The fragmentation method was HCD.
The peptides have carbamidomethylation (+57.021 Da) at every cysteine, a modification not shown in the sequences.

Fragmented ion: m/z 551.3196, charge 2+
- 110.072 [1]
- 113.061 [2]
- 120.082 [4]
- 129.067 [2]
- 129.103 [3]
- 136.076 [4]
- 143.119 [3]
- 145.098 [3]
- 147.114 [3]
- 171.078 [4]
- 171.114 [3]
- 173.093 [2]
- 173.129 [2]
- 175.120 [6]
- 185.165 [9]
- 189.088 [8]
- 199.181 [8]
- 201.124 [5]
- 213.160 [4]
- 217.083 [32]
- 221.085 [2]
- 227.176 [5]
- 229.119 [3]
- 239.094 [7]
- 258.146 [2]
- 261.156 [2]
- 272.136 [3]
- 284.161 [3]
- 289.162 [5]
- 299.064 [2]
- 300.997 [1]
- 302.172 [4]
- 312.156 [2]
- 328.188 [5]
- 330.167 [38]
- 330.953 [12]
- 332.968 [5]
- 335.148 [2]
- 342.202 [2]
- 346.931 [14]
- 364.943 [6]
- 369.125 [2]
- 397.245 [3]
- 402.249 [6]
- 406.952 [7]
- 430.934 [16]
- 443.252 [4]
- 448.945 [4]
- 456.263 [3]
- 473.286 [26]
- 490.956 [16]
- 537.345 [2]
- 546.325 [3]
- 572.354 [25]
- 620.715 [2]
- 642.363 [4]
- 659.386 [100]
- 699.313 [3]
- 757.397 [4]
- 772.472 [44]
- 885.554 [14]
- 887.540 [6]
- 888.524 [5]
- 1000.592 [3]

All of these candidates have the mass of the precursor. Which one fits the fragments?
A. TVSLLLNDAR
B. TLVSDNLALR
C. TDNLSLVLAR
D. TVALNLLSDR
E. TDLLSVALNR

Candidate E: TDLLSVALNR. The matched b and y ions number 3 for A, 2 for B, 4 for C, 4 for D and 12 for E.

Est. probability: 0.99
Fragment ions:
y6 659.386
y7 772.472
b3 330.167
b2 217.083
y4 473.286
y5 572.354
y8 885.554
int(LL-28) 199.181
a2 189.088
y3 402.249
y1 175.120
int(LS) 201.124
int(LL) 227.176
y2 289.162
b4 443.252
y6-17 642.363
a3 302.172
int(VA-28) 143.119
y2-17 272.136
y4-17 456.263
int(DL) 229.119
y9 1000.592
int(VA) 171.114
int(LS-28) 173.129
int(SVA) 258.146
b3-18 312.156
int(DLL) 342.202